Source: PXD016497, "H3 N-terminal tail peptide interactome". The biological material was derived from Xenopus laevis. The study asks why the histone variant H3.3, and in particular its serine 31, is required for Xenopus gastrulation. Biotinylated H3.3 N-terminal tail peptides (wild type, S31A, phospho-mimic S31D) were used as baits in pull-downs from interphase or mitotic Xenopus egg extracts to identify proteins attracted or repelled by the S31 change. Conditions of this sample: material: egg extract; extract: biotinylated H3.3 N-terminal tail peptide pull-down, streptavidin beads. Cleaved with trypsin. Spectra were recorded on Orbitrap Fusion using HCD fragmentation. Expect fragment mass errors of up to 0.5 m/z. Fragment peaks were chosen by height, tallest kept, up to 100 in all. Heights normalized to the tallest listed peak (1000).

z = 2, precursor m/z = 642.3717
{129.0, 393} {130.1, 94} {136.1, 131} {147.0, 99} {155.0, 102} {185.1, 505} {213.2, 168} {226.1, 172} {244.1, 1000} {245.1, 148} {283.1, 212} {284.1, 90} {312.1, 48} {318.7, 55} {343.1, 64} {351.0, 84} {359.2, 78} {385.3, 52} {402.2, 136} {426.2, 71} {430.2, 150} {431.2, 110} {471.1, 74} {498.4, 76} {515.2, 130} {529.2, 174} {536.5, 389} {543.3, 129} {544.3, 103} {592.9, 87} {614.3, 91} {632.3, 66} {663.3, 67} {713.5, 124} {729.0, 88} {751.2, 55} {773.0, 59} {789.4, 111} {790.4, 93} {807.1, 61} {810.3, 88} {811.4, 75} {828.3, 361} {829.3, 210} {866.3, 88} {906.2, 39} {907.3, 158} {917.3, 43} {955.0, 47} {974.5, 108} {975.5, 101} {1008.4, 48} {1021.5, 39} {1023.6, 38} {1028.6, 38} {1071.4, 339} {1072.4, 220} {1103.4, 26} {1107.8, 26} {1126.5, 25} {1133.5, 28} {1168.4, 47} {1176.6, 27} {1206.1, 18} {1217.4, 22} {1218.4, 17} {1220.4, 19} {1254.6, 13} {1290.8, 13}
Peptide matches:
1. IVPGQFIAVDPK | confident, 98%
Modifications: none
Error: +0.3 ppm
Backbone bonds with an ion: 8 of 11
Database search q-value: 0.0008
Residues the ladder does not order: I1-V2, F6-I7, A8-V9
Peak annotations: [(244.1, "y2"), (185.1, "a2"), (129.0, "y1-H2O"), (536.5, "y10++"), (1071.4, "y10"), (1072.4, "y10 M+1"), (529.2, "y5"), (226.1, "y2-H2O"), (213.2, "b2"), (789.4, "y7"), (974.5, "y9"), (147.0, "y1"), (614.3, "a6"), (359.2, "y3"), (917.3, "y8"), (1023.6, "b10-NH3")]